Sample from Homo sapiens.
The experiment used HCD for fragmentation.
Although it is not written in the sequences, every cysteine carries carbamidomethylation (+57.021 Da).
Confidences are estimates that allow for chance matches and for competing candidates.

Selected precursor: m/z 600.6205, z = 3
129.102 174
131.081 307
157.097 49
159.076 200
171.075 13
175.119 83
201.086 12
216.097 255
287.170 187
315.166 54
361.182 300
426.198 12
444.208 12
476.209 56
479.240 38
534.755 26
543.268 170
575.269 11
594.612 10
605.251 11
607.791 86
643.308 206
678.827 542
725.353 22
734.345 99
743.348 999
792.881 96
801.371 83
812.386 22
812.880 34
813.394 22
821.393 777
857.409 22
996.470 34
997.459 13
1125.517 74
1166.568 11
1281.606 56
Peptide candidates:
- SAGVEAAEQRPVEDGER | firm
PTMs: none
Elemental formula: C72H118N24O30
From protein: Phostensin (PPP1R18, Q6NYC8)
Protein positions: 308-324
Assignments:
175.119,y1
361.182,y3
476.209,y4
605.251,y5
801.371,y7
479.240,y8^2
543.268,y9^2
607.791,y10^2
643.308,y11^2
678.827,y12^2
743.348,y13^2
792.881,y14^2
821.393,y15^2
159.076,b2
216.097,b3
315.166,b4
444.208,b5
534.755,y9-17^2
734.345,y13-18^2
812.386,y15-18^2
812.880,y15-17^2
426.198,b5-18
131.081,a2
287.170,a4
594.612,parent-18^3
129.102,internal GV-28
157.097,internal GV
201.086,internal EA